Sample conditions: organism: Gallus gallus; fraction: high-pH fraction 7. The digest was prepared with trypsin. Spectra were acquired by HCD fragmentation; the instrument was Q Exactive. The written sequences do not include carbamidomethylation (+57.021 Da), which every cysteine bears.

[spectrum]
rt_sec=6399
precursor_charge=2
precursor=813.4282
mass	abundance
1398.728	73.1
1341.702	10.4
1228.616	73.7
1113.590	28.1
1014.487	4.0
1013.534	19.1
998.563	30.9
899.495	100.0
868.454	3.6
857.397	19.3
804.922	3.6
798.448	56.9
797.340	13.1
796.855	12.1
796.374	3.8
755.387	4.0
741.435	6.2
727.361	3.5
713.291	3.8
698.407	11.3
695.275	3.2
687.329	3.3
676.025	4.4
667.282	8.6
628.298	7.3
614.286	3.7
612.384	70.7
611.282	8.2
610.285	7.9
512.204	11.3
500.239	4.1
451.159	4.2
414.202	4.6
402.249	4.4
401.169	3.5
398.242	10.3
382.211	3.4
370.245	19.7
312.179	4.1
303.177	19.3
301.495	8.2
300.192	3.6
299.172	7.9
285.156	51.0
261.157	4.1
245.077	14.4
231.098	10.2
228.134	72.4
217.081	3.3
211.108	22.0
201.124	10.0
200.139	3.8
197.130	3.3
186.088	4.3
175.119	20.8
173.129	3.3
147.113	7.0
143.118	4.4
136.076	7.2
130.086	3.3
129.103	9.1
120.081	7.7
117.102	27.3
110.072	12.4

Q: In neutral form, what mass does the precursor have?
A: The value is 1624.842 Da, the product of (m/z − 1.00728) and 2.

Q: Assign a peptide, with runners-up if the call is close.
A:
* VQGIDDVTGEPLVQR | 99%

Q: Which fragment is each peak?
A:
mz,ion
173.129,int(VT-CO)
175.119,y1
186.088,int(QG)
200.139,a2
201.124,int(VT)
211.108,b2-NH3
228.134,b2
285.156,b3
299.172,int(QGI)
303.177,y2
370.245,a4
398.242,b4
401.169,int(GIDD)
402.249,y3
414.202,int(QGID)
610.285,b6-H2O
612.384,y5
628.298,b6
727.361,b7
741.435,y6
755.387,y14-NH3²⁺
798.448,y7
804.922,precursor-NH3²⁺
899.495,y8
998.563,y9
1014.487,b10
1113.590,y10
1228.616,y11
1341.702,y12
1398.728,y13

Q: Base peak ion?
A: m/z 899.495: y8, the last 8 residues (TGEPLVQR), charge 1+.